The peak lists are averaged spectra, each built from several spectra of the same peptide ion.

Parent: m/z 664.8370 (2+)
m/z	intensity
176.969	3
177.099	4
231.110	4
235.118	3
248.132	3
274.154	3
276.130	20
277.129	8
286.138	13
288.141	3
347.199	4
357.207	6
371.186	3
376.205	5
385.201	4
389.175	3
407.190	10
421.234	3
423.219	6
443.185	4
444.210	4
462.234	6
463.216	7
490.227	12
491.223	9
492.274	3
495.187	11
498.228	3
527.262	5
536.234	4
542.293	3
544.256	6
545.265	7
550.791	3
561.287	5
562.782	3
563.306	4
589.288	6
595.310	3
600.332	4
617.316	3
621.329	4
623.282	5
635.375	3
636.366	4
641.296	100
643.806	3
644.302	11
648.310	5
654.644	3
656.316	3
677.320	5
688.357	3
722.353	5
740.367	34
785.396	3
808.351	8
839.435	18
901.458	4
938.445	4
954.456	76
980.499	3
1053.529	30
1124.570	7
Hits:
1. GFAVDVVPHEMK | 99%
Modified residues: none
Formula: C60H93N15O17S
Intensity explained: 73%
Cleavages seen: 8 of 11
Source protein: Oil body-associated protein 2A (OBAP2A, B4FFK9)
Position in protein: 235-246
Order not shown by the fragments: G1-F2, E10-K12
Assignments:
ion	m/z
a2	177.10
PH internal	235.12
a3	248.13
b3	276.13
b3 13C	277.13
AVD internal	286.14
AVDV internal	385.20
y3-H2O	389.18
y3	407.19
a5	462.23
VPHE internal	463.22
b5	490.23
PHEM internal	495.19
y9++	527.26
y4	544.26
a6	561.29
y10++	562.78
b6	589.29
y5-H2O	623.28
y5	641.30
precursor-NH3++	656.32
b7	688.36
y6-H2O	722.35
y6	740.37
b8	785.40
y7	839.44
y8	954.46
y9	1053.53
y10	1124.57

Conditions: Sample source (organism): Zea mays. Fragmentation | CID.